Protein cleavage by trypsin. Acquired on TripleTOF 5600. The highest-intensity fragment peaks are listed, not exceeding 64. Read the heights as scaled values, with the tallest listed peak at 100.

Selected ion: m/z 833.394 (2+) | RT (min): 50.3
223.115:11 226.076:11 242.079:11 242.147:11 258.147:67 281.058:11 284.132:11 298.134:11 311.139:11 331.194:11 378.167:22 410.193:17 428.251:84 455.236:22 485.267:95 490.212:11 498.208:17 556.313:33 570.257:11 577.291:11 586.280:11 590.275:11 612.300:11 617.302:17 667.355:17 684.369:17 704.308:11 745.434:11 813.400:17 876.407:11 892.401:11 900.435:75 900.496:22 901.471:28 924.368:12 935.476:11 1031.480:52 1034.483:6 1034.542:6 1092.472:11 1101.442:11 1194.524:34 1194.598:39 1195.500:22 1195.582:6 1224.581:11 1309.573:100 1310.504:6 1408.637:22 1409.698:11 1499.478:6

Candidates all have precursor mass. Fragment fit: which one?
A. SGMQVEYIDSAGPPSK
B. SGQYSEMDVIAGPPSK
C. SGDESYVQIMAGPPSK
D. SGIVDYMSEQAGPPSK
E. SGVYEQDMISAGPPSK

D, sequence SGIVDYMSEQAGPPSK.

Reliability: confident, 99%
Labelled peaks: b3 = 258.15; y3 = 331.19; internal-VDY = 378.17; y4 = 428.25; y5 = 485.27; y6 = 556.31; b6-H2O = 617.30; y7 = 684.37; y8 = 813.40; y9 = 900.44; y10 = 1031.48; b10-H2O = 1092.47; y11 = 1194.52; y12 = 1309.57; y13 = 1408.64